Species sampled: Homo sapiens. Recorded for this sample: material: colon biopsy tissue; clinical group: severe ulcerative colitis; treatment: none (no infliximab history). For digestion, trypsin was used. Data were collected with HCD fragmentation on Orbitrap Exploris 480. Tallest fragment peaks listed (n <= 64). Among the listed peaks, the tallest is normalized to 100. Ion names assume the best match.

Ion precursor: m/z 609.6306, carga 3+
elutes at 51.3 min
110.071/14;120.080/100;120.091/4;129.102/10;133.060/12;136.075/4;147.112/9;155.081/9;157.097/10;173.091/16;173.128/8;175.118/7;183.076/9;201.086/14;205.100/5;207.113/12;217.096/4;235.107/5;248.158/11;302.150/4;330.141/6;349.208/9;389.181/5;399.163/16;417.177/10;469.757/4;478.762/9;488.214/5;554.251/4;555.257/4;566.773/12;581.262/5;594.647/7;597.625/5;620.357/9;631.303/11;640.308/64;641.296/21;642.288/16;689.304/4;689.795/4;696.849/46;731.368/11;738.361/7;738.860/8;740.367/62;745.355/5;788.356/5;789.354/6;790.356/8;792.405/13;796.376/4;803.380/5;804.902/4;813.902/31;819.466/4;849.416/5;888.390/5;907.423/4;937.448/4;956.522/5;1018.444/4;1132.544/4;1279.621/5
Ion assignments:
147.11	y1 +K
248.16	y2 +T
349.21	y3 +T
620.36	y6 +GTI
792.41	y8 +GD
907.42	y9 +D
1132.54	y11 +D[Dehydrated]K
566.77	y11²⁺
1279.62	y12 +F
640.31	y12²⁺
696.85	y13²⁺ +L
740.37	y14²⁺ +S
813.90	y15²⁺ +F
849.42	y16²⁺ +A
201.09	b2 +EA
790.36	b15²⁺
129.10	y1-H2O
631.30	y12-H2O²⁺
731.37	y14-H2O²⁺
804.90	y15-H2O²⁺
183.08	b2-H2O
330.14	b3-H2O
417.18	b4-H2O
1018.44	b9-NH3
173.09	a2
207.11	FS-CO internal
217.10	FS-H2O internal
235.11	FS internal
488.21	FD[Dehydrated]KD internal
120.08	imm F
Hits:
1. EAFSLFD[Dehydrated]KDGDGTITTK	85%
2. EAFSLFDKD[Dehydrated]GDGTITTK	5%
Molecular formula: C81H123N19O29 | Explained intensity: 68% | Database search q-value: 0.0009 | Measured neutral mass: 1825.870 Da | Residues the ladder does not order: D7-K8, G10-D11, G12-I14